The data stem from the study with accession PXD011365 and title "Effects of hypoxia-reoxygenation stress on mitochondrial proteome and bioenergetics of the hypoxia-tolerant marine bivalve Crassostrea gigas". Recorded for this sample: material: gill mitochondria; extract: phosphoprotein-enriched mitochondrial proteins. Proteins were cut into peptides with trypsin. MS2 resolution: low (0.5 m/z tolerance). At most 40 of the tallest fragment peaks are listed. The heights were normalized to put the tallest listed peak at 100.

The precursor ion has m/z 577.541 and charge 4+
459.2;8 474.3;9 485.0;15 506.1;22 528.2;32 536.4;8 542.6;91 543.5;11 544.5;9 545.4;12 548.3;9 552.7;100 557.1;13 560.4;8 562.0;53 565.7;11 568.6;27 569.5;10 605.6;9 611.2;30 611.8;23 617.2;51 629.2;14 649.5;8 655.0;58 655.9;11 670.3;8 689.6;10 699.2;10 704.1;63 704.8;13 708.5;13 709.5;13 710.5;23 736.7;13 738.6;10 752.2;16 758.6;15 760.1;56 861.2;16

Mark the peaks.
474.3 y4, 708.5 y6 +PH, 542.6 y9++ +DLM(ox), 738.6 y12++ +TYK, 861.2 y15++ +SGT, 617.2 y16+++ +Q, 655.0 y17+++ +L, 704.1 y18+++ +F, 670.3 b12++, 459.2 b4 or y11+++, 611.2 y5 or y16-H2O+++

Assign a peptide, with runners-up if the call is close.
TPFLQSGTTYKDLM(ox)PHDLAR [0.99]

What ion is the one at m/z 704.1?
At m/z 704.1 the ion is y18+++, which denotes the last 18 residues (FLQSGTTYKDLMPHDLAR), charge 3+.

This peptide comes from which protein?
acetyl-CoA C-acyltransferase (A0A8W8KQB7), residues 53 to 72.

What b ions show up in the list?
b12.

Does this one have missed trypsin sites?
1, namely after K11.